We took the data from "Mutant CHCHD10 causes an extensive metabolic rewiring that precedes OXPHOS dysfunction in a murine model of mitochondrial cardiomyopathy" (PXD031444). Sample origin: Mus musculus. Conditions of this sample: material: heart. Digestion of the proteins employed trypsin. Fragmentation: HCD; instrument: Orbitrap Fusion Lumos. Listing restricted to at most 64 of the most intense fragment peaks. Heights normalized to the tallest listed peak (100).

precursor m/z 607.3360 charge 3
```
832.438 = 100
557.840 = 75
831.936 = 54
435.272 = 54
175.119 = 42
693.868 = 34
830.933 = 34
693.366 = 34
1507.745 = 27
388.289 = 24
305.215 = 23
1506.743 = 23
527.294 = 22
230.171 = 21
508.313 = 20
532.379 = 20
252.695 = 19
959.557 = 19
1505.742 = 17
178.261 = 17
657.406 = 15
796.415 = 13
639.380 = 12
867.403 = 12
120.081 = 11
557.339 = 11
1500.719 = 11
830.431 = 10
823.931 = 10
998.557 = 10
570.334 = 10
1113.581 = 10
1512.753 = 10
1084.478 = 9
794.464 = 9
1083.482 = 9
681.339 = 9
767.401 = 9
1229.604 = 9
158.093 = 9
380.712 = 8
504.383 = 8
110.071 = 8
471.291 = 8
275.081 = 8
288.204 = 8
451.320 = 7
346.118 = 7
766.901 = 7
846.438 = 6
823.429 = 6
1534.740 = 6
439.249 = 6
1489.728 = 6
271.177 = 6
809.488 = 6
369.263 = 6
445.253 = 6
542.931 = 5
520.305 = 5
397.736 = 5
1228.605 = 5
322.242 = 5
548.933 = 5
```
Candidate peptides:
1. (+304.21)-K(+304.21)SEGEMDFLR - 0.99
Formula: C67[13C]14H132N16[15N]4O24S
Theoretical neutral mass: 1818.9795 Da
Matched intensity: 28%
Bonds covered: 6 of 9
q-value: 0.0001
From protein: Eukaryotic translation initiation factor 3 subunit L (Eif3l, Q8QZY1)
Location: 207-216
Observed mass: 1818.986 Da
Residues the ladder does not order: S2-E3, G4-E5, M6-D7
Fragment matches: 120.081 Imm-F, 158.093 y1-NH3, 175.119 y1, 271.177 y2-NH3, 288.204 y2, 305.215 whole tag, 369.263 b1^2, 435.272 y3, 570.334 b5^2, 681.339 y5, 693.366 b7^2, 693.868 b7^2 M+1, 766.901 b8^2, 767.401 b8^2 M+1, 867.403 y7, 1083.482 y9, 1084.478 y9 M+1